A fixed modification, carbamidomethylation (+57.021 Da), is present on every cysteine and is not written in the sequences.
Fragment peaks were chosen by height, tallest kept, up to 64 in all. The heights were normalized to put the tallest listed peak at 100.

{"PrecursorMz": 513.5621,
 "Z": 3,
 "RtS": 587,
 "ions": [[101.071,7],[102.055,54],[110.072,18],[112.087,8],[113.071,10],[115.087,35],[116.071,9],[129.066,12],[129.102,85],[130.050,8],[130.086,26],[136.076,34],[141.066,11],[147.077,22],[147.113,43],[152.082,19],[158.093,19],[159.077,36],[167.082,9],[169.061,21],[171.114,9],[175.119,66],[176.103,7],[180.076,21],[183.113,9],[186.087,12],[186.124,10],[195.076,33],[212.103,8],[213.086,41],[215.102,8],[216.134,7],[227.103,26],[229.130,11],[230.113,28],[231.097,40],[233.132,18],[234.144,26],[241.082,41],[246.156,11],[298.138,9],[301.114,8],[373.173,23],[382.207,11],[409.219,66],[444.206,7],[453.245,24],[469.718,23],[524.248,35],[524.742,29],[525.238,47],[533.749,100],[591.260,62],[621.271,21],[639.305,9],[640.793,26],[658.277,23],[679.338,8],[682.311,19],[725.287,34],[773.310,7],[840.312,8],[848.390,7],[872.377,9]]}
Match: EEVDQREEDYAR
Reliability: secure, 99%
Precursor mass error: -0.0 ppm
Cleavages seen: 8 of 11
From protein: Spectrin beta chain, non-erythrocytic 4 (SPTBN4, Q9H254)
Protein's organism: Homo sapiens
Precursor neutral mass: 1537.664 Da
Residues the ladder does not order: R6-E8
Labelled peaks:
101.07  imm. Q
102.06  a1
112.09  imm. R-NH3
136.08  imm. Y
158.09  y1-NH3
175.12  y1
215.10  VD internal
229.13  y2-NH3
231.10  a2
241.08  b2-H2O
246.16  y2
409.22  y3
469.72  y7 2+
524.25  y4
524.74  y8-H2O 2+
525.24  y8-NH3 2+
533.75  y8 2+
591.26  y9 2+
640.79  y10 2+

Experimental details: Origin (species): Homo sapiens. Sample details: run type: fraction series; material: post-mortem brain tissue; clinical group: dementia; fraction: ERLIC fraction 15. Proteins were subjected to digestion with trypsin. Fragmented by HCD.